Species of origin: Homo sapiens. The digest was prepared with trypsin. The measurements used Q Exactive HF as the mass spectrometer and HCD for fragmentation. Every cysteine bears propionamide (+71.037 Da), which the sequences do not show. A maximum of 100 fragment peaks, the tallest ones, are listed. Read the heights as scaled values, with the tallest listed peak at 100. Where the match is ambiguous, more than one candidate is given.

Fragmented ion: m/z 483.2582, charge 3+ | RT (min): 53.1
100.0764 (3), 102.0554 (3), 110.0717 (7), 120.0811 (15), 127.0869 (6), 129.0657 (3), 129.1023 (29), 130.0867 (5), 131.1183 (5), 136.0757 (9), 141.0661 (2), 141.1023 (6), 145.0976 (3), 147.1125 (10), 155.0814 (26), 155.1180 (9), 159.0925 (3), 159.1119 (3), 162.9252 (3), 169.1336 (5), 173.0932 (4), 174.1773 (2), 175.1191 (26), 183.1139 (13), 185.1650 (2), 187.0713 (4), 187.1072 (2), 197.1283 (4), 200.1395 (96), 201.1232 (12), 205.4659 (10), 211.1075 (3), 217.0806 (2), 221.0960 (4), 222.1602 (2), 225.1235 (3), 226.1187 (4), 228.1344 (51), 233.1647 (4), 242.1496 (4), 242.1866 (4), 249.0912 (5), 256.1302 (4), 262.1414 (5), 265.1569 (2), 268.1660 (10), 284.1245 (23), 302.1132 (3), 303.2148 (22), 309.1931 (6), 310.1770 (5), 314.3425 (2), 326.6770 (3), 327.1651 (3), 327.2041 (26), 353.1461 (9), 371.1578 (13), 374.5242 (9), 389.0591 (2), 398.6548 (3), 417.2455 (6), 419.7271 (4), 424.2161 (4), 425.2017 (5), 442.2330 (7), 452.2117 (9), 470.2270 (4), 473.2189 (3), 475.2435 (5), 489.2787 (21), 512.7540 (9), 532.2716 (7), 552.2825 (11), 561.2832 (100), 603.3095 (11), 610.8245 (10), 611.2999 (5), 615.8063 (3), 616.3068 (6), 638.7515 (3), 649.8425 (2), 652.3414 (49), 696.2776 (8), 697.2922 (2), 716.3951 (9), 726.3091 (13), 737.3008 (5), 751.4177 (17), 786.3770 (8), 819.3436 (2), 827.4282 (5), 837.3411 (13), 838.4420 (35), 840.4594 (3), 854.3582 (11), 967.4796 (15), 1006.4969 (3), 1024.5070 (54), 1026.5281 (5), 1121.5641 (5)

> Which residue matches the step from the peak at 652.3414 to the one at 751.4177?
The gap is 99.0763, which matches valine (V), residue mass 99.0684.

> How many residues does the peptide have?
Length: 13 residues.

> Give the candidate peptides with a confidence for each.
  NLVPGESVYGEKR [almost certain]

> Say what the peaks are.
Imm-E 102.0554 | int PG-CO 127.0869 | Imm-Y 136.0757 | int PG 155.0814 | int SV-CO 159.1119 | int VP-CO 169.1336 | y(1) 175.1191 | int GE 187.0713 | int SV 187.1072 | int VP 197.1283 | a(2) 200.1395 | b(2)-NH3 211.1075 | int ES 217.0806 | b(2) 228.1344 | int PGE 284.1245 | y(2) 303.2148 | b(3)-H2O 309.1931 | b(3)-NH3 310.1770 | y(5) 2+ 326.6770 | b(3) 327.2041 | int PGES 371.1578 | y(10) 3+ 374.5242 | y(7) 2+ 419.7271 | int PGESV 470.2270 | y(8)-H2O 2+ 475.2435 | y(4) 489.2787 | y(9) 2+ 512.7540 | y(10)-H2O 2+ 552.2825 | y(10) 2+ 561.2832 | y(11) 2+ 610.8245 | y(5) 652.3414 | y(6) 751.4177 | y(7) 838.4420 | y(8) 967.4796 | y(9)-H2O 1006.4969 | y(9) 1024.5070 | y(10) 1121.5641